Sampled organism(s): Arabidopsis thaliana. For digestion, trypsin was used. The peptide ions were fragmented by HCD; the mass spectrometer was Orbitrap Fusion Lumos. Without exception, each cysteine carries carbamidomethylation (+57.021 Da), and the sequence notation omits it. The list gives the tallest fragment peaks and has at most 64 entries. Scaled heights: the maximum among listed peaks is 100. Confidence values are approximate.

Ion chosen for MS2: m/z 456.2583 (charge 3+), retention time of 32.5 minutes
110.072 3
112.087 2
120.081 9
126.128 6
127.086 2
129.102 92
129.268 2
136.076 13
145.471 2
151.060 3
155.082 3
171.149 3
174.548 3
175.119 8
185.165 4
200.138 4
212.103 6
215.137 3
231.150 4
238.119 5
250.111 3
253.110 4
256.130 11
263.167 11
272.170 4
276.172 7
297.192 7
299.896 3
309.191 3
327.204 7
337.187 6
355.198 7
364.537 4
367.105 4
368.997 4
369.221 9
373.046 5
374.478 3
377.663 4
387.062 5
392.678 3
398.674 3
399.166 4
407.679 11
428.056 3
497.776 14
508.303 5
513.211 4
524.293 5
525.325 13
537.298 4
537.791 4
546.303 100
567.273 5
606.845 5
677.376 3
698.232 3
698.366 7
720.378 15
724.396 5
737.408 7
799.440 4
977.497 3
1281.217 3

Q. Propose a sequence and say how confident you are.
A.
1. FKPGTVPDRPPR - confident, 99%

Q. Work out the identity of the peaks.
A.
546.30  y10^2
720.38  y6-17
497.78  y9^2
525.33  y4
263.17  y4^2
256.13  internal-PGT
120.08  imm(F)
369.22  y3
175.12  y1
737.41  y6
276.17  b2
355.20  internal-PGTV
238.12  internal-PGT-18
508.30  y4-17
537.30  y10-18^2
364.54  y10^3
272.17  y2
537.79  y10-17^2
155.08  internal-PG
127.09  internal-PG-28
112.09  imm(R-17)